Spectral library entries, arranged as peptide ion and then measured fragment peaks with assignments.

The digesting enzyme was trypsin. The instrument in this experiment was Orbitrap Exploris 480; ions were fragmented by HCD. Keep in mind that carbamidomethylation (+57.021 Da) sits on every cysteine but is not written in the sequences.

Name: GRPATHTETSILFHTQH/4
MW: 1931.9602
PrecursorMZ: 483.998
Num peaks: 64
110.071 999 immonium H
115.087 108
120.081 627 immonium F
129.102 332
130.086 136
136.076 253
141.066 86
147.113 299
156.077 427 y1
157.133 59
159.077 94
173.128 69 int SI-28
175.119 160
187.072 74
197.103 65 b2-17
200.140 106
201.124 79 int SI
203.103 71 int TE-28
231.098 67 int TE
239.114 77 int TH
246.156 80
249.160 62
252.620 56 y4-18^2
260.197 110
261.625 145 y4^2
267.109 80 y2-17
272.172 381
296.670 219
310.667 76 b6^2
361.191 84 b7^2
367.173 71 y3-18
383.225 66
385.182 155 y3
425.712 82 b8^2
446.246 85
455.250 342
467.231 140 b9-18^2
476.233 136 b9^2
479.495 101 prec-18^4
479.746 87 prec-17^4
488.733 75
501.741 326
504.233 77 y4-18
506.253 57
509.296 67
510.747 456 b10-18^2
519.752 267 b10^2
522.242 182 y4
553.291 60
562.295 66
563.291 74
567.288 200 b11-18^2
576.296 69 b11^2
577.289 60
620.326 76 b6
624.328 66 b12-17^2
632.837 65 b12^2
650.311 272
652.358 137
669.310 143 y5
690.367 63
701.395 57
781.355 125
782.398 71 y6
Conf.: confident, 99%

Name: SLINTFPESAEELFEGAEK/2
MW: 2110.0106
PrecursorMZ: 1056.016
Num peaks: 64
120.081 149 immonium F
129.102 76 y1-18
136.076 145
147.113 64 y1
159.092 49
173.128 210 a2
198.087 79 int NT-18
201.123 299 b2
216.098 177 int NT
227.103 48 int PE
228.135 128 int IN
229.118 44
244.166 94
276.156 36 y2
296.197 43 b3-18
303.170 61
311.172 138
314.134 37 int PES
314.208 114 b3
317.161 36
318.145 46
328.186 76
329.182 107 y3-18
345.156 68 int NTF-18
363.167 40 int NTF
380.193 37
398.204 78
404.214 119 y4
413.218 41
428.251 50 b4
431.228 62
432.187 42
493.277 63
494.259 35
511.288 148 b5-18
512.279 41
514.215 61 int PESAE
527.261 61
529.299 109 b5
533.257 109 y5
545.272 84
613.335 59
631.346 55
643.256 90 int PESAEE
658.356 93 b6-18
680.325 199 y6
718.333 82 y13^2
756.340 93
793.410 116 y7
903.408 64
922.452 93 y8
1032.453 75
1051.494 91 y9
1122.533 72 y10
1160.508 37
1166.687 39
1209.563 140 y11
1289.553 49
1338.605 62 y12
1417.651 59 y13-18
1435.658 999 y13
1582.726 135 y14
1683.776 46 y15
1797.822 37 y16
Conf.: confident, 99%

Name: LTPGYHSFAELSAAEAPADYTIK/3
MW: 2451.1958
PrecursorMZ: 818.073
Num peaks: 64
110.071 49 immonium H
129.102 59 y1-18
136.076 50 immonium Y
142.122 92
143.081 49 int AA
147.113 75 y1
152.107 45
159.076 58 int SA
169.133 49
173.092 46 int AE-28
187.144 289 a2
201.087 179 int AE
215.139 281 b2
272.124 131 int AAE
284.124 147 int PAD
361.244 89 y3
404.216 237 y7^2
419.192 50 int TPGY
445.195 158
447.187 74 int PADY
455.203 54 int PGYH
501.737 150
519.169 45
524.307 180 y4
530.223 129
536.248 298
545.253 98
548.234 109 int PADYT
552.260 52 b10^2
571.766 143
580.772 57
586.772 67
616.289 46
616.791 50
639.334 79 y5
643.312 179 b12-18^2
661.316 61 int PADYTI
678.832 52 b13-18^2
689.302 51 int PGYHSF
710.371 100 y6
741.851 95
760.341 87
789.417 49 y7-18
807.424 999 y7
871.380 45
878.461 420 y8
889.382 241
919.918 194
974.471 57 b9
989.493 66 y9-18
1002.467 149
1007.503 271 y9
1071.487 131
1078.540 260 y10
1089.499 66
1103.514 199 b10
1106.009 226
1142.525 87
1149.578 99 y11
1160.538 50
1216.598 75 b11
1231.570 60
1236.609 77 y12
1285.621 59 b12-18
Conf.: confident, 99%